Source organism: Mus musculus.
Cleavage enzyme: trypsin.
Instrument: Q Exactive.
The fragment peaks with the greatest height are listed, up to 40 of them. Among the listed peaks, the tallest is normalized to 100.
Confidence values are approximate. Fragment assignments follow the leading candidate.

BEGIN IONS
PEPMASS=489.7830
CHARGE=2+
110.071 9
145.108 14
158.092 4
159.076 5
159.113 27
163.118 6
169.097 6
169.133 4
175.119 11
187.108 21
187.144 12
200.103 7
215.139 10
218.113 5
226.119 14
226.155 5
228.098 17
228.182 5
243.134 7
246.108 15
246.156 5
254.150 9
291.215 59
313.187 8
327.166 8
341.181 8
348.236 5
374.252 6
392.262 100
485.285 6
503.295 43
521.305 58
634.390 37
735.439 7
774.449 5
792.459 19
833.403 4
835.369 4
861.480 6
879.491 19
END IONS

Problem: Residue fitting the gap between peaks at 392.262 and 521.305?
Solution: The separation is 129.043, consistent with glutamate (E) at residue mass 129.043.

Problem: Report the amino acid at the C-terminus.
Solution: K = lysine.

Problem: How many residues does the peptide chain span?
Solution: Number of residues: 8.

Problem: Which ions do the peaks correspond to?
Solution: 291.215 y1 +K[+144.1021] | 392.262 y2 +T | 521.305 y3 +E | 634.390 y4 +L | 735.439 y5 +T | 792.459 y6 +G | 879.491 y7 +S | 187.108 b2 +VS | 374.252 y2-H2O | 503.295 y3-H2O | 774.449 y6-H2O | 861.480 y7-H2O | 169.097 b2-H2O | 226.119 b3-H2O | 327.166 b4-H2O | 159.113 a2 | 159.076 int. GT | 187.144 int. TL-CO | 215.139 int. TL | 228.098 int. SGT-H2O | 243.134 int. LE | 246.108 int. SGT | 145.108 tag ion

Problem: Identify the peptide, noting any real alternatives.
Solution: VSGTLETK[+144.1021]
Reliability: 0.99

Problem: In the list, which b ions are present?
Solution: b2.

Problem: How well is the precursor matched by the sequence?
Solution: The m/z calculates to 489.7830, so the error is -0.1 ppm.

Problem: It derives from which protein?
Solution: Non-selective voltage-gated ion channel VDAC2 (Vdac2, Q60930), residues 66 to 73.